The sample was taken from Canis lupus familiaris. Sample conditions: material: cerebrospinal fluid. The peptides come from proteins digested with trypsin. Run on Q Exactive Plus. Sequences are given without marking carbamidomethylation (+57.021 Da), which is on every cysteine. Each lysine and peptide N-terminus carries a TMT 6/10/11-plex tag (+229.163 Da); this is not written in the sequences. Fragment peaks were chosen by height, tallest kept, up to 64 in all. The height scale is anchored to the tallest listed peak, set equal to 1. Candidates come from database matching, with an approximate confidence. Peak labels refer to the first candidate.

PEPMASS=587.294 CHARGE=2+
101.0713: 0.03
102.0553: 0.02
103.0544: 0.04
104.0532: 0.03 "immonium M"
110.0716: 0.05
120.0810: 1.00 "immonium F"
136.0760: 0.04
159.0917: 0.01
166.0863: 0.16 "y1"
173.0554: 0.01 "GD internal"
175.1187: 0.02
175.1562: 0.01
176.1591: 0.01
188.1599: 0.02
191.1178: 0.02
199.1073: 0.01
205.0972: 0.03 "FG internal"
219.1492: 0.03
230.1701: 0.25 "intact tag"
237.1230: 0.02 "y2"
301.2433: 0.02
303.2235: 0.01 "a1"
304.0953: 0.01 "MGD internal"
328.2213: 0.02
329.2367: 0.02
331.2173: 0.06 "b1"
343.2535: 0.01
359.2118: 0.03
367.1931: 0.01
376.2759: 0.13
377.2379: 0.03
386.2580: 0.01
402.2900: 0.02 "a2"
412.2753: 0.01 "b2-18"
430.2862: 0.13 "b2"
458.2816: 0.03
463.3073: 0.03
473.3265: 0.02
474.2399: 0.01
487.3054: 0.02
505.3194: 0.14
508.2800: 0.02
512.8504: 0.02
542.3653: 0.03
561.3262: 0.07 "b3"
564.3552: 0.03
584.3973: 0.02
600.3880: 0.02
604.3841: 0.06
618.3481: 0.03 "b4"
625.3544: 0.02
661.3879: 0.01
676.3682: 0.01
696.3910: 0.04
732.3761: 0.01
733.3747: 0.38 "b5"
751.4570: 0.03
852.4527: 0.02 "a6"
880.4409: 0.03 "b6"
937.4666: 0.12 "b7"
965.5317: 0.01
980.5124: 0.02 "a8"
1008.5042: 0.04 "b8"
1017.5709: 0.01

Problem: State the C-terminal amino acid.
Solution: F = phenylalanine.

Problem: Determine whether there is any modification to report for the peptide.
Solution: Negative.

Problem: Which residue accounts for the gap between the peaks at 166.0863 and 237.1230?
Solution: The step is 71.0367; alanine (A) has residue mass 71.0371 and matches it.

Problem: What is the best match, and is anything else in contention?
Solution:
1. TVMGDFGAF (prob. 99%)

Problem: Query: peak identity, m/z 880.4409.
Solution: It is b6 at m/z 880.4409: the first 6 residues (TVMGDF), charge 1+.